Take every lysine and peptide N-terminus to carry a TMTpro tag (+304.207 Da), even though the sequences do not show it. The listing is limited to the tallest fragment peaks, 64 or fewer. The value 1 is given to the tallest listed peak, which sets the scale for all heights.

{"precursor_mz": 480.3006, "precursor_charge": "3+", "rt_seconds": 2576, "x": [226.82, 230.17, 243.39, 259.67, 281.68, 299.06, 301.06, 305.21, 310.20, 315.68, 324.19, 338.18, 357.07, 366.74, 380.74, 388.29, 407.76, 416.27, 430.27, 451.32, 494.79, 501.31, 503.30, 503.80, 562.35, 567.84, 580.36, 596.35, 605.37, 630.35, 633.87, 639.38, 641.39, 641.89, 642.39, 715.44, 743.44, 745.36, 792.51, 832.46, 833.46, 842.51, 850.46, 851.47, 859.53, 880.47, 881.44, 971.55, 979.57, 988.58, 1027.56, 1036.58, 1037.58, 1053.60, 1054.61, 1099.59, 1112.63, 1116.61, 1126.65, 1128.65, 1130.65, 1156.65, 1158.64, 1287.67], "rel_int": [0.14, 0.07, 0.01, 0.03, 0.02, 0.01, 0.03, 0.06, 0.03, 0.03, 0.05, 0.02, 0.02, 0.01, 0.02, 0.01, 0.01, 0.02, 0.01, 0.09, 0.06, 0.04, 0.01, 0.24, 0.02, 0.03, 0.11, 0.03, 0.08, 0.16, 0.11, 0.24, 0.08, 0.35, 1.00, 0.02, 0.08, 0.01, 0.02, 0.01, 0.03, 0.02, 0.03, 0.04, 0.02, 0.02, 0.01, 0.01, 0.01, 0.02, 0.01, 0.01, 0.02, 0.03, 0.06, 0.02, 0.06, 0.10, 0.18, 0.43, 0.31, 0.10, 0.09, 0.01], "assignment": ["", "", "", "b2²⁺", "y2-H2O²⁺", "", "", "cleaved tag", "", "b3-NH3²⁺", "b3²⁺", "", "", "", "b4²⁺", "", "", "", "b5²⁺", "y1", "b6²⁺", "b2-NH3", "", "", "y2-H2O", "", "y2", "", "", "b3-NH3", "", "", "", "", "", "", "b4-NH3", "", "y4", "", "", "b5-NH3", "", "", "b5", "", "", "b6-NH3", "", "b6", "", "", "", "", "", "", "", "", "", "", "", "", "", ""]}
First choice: GRELVEK (confidence 99%)
Elemental formula: C51[13C]14H113N13[15N]4O18
Calculated monoisotopic mass: 1437.8801 Da
Precursor mass error: -0.1 ppm
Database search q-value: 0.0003
Neutral mass: 1437.880 Da

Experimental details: The peptides come from proteins digested with trypsin. Acquired on Orbitrap Fusion Lumos.